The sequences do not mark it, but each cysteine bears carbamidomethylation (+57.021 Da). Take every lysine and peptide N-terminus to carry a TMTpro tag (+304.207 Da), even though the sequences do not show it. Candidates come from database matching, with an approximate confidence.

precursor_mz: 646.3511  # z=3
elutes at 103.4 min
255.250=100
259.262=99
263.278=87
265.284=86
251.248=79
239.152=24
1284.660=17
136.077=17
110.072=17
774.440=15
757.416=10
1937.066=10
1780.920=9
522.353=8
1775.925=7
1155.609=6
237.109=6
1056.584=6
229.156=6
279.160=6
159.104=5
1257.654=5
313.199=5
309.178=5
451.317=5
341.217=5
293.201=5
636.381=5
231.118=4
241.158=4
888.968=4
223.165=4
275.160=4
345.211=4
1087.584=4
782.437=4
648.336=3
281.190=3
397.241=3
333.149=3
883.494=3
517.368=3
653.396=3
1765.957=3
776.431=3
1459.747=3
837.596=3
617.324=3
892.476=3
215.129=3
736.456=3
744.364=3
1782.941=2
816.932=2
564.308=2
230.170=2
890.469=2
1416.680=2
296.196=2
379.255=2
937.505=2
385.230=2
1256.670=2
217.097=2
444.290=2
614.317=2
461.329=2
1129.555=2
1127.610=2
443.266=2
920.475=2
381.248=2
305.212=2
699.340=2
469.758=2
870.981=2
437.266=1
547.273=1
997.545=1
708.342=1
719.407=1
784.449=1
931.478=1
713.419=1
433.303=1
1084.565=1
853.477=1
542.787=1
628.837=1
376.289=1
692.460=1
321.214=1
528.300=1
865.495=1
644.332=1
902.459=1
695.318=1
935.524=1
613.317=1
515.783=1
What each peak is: 451.317: y1, 522.353: y2, 653.396: y3, 782.437: y4, 853.477: y5, 774.440: b4, 937.505: b5, 1084.565: b6, 542.787: b6++, 1155.609: b7, 1284.660: b8, 708.342: b9++, 636.381: y3-NH3, 757.416: b4-NH3, 920.475: b5-NH3, 699.340: b9-H2O++, 1127.610: a7, 136.077: imm Y, 305.212: intact tag
ID: RPTDYFAEMAK
ID confidence: 0.90
Mods: only the fixed ones
Error: -3.0 ppm
Matched intensity: 13%
Bonds covered: 7 of 10
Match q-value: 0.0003

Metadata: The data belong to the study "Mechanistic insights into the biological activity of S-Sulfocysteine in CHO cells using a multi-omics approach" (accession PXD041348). The origin of the sample is Cricetulus griseus. Experimental condition: run type: fraction series; strain: CHO-K1 GS; material: cells; extract: tryptic peptides, high pH reversed-phase fraction; fraction: fraction 3. The peptides come from proteins digested with trypsin. These spectra were measured on timsTOF Pro.